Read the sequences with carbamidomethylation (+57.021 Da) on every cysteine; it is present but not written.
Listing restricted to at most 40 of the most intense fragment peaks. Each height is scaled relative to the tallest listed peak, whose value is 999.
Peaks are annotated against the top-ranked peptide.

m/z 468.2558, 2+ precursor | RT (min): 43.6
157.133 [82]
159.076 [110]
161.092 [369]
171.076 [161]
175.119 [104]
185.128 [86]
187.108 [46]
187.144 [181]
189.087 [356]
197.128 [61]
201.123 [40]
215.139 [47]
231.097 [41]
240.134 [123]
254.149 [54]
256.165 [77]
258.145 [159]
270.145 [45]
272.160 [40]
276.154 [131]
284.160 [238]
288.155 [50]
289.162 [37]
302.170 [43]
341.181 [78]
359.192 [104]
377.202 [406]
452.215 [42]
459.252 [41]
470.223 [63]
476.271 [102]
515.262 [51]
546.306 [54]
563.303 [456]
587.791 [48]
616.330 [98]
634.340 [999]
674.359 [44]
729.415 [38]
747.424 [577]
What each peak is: 157.13 int IA-CO; 159.08 int AS; 161.09 a2; 171.08 b2-H2O; 185.13 int IA; 187.11 int SV; 187.14 int TI-CO; 189.09 b2; 197.13 int TI-H2O; 201.12 int VT; 215.14 int TI; 231.10 int TE; 254.15 int IAS-H2O; 258.15 y2-H2O; 270.15 int SVT-H2O; 272.16 int IAS; 276.15 y2; 284.16 b3-H2O; 288.16 int SVT; 302.17 b3; 359.19 y3-H2O; 377.20 y3; 459.25 prec-H2O^2+; 476.27 y4; 563.30 y5; 616.33 y6-H2O; 634.34 y6; 729.42 y7-H2O; 747.42 y7
ID: STIASVTEK, probability 0.99
Mods: none
Error: -0.1 ppm
Matched intensity: 88%

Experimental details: The study's record names Alteromonas macleodii and Ruegeria pomeroyi DSS-3. Experimental condition: strain: DSS-3; material: cells; medium: acetate. The proteins were cleaved with trypsin. The instrument in this experiment was Orbitrap Fusion.